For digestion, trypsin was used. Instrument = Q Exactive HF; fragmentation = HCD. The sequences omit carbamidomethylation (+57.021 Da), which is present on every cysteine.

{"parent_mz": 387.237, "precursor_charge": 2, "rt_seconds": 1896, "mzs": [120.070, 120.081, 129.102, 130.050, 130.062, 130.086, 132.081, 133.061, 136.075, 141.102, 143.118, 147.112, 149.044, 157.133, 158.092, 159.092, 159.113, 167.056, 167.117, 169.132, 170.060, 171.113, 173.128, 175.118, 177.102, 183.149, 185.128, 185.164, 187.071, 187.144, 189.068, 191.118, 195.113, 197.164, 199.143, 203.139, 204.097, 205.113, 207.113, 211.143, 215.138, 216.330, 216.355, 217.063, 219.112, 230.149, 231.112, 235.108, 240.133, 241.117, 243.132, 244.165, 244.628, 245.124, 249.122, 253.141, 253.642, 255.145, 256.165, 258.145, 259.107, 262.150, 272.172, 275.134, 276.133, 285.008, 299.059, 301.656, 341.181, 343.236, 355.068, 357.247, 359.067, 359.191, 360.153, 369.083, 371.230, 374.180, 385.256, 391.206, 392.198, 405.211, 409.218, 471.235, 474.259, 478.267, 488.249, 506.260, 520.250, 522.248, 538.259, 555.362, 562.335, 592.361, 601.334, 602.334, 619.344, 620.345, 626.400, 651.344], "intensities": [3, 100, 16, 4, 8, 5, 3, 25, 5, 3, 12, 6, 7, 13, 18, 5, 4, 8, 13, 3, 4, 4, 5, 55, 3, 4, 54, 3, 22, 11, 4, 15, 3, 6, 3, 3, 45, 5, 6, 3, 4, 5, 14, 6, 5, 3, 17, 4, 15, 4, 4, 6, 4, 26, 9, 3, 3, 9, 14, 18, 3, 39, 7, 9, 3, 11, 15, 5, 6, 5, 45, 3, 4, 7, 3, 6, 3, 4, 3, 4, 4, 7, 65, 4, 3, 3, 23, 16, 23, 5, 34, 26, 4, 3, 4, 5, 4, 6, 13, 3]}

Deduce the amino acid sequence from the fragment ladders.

Charge 2+ and m/z 387.237 put the neutral mass of the precursor at 772.459 Da.

Series: y; read from: C-terminus; start: water plus a proton (19.018):
y1 175.118: +156.100 = R
y2 272.172: +97.054 = P
y3 385.256: +113.084 = L/I
y5 555.362: +170.106 = a gap, perhaps A + V, or G + L/I
y6 626.400: +71.038 = A
The gap from the last y ion to the whole peptide (MH+) is 147.07, which corresponds to F

b series, N-terminal end first, starting from the mass of a proton (1.007):
b2 219.112: +218.105 = a gap, perhaps A + F
b3 276.133: +57.021 = G

Across the two ladders, b 276.133 to the complement of y 385.256: 113.09 = L/I

The sequence assigned to this spectrum is FAGLIPR, and its computed mass is 772.460 Da. The mass differences alone cannot distinguish L from I.

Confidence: confident
Marked peaks: imm. F (120.081), y1-NH3 (158.092), y1 (175.118), a2 (191.118), b2 (219.112), y2-NH3 (255.145), y2 (272.172), b3 (276.133), y3 (385.256), y5 (555.362), y6 (626.400)